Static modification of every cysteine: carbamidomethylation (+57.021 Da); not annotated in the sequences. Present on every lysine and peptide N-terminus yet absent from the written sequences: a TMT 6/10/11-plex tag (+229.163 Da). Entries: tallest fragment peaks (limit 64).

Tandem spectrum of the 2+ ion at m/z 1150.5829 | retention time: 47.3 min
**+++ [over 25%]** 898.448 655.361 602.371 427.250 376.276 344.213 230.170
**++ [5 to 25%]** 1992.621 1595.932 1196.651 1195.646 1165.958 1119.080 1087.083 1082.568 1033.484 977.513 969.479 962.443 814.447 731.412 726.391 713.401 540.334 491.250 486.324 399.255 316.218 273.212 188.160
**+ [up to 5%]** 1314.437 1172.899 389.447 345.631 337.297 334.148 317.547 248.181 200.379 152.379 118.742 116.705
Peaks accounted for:
ion	m/z
y1 +K	376.276
y3 +PE	602.371
y4 +E	731.412
b1 +N	344.213
b2 +M(ox)	491.250
b7	962.443
b8 +A	1033.484
y4-H2O	713.401
y5-CH4SO	814.447
y6-CH4SO	977.513
b2-CH4SO	427.250
b3-CH4SO	540.334
b4-CH4SO	655.361
b7-CH4SO	898.448
b8-CH4SO	969.479
b9-CH4SO	1082.568
b10-CH4SO	1195.646
a1	316.218
intact tag	230.170
b10-CH4SO iso1	1196.651
Hits:
  NM(ox)IDAGDALIYM(ox)EPEK: 90%
Elemental formula: C94[13C]8H164N20[15N]2O33S2 | Calculated monoisotopic mass: 2299.1482 Da | Precursor error: +1.3 ppm | Matched intensity: 79% | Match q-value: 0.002 | Protein: Leucine--tRNA ligase, cytoplasmic (Lars1, Q8BMJ2) | Position in protein: 499-514 | Measured neutral mass: 2299.151 Da | Residues the ladder does not order: I3-D7, L9-M12, P14-E15

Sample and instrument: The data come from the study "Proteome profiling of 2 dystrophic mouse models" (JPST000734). The sample was sourced from Mus musculus. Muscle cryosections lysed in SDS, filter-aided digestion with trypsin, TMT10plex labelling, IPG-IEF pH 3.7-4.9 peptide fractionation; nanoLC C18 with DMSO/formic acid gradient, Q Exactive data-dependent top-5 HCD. Experimental condition: strain: C57BL/6 background; material: tibialis anterior muscle; health: mixed: healthy and Duchenne muscular dystrophy models; time: 80 weeks of age; multiplexed genotypes: wild type, mdx, mdx52 (3 mice each); fraction: IEF fraction 13. Peptides were produced with trypsin as the protease. Instrument = Q Exactive; fragmentation = HCD.